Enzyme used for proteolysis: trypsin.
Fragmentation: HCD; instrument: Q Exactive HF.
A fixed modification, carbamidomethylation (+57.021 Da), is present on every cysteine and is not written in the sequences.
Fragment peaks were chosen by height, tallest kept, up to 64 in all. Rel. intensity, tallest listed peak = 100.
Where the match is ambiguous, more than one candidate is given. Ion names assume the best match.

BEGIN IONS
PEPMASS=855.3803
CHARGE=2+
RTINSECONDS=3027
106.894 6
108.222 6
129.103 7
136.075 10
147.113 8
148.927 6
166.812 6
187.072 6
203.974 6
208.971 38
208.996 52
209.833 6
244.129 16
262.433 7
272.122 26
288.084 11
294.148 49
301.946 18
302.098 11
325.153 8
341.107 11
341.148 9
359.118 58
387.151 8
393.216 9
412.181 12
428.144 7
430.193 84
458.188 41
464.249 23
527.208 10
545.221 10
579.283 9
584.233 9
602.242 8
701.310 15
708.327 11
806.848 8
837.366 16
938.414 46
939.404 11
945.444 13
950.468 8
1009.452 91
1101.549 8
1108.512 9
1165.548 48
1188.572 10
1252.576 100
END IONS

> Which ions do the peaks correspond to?
147.113: y1 | 294.148: y2 | 393.216: y3 | 464.249: y4 | 579.283: y5 | 708.327: y6 | 837.366: y7 | 938.414: y8 | 1009.452: y9 | 1108.512: y10 | 1165.548: y11 | 1252.576: y12 | 187.072: b2 | 302.098: b3 | 359.118: b4 | 458.188: b5 | 545.221: b6 | 602.242: b7 | 701.310: b8 | 129.103: y1-H2O | 1101.549: y11-CH4SO | 1188.572: y12-CH4SO | 341.107: b4-H2O | 527.208: b6-H2O | 584.233: b7-H2O | 430.193: a5 | 244.129: internal GVS | 272.122: internal DGV | 288.084: internal DDG | 387.151: internal DDGV

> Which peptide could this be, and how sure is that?
* ADDGVSGVATEEDAVM[Oxidation]K (99%)

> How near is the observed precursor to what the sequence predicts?
The error is -0.1 ppm, given a calculated m/z of 855.3804.

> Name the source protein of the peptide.
DEK domain-containing chromatin-associated protein 4 (DEK4, F4K4Y5), residues 108 to 124 (other genes whose proteins hold it: 4).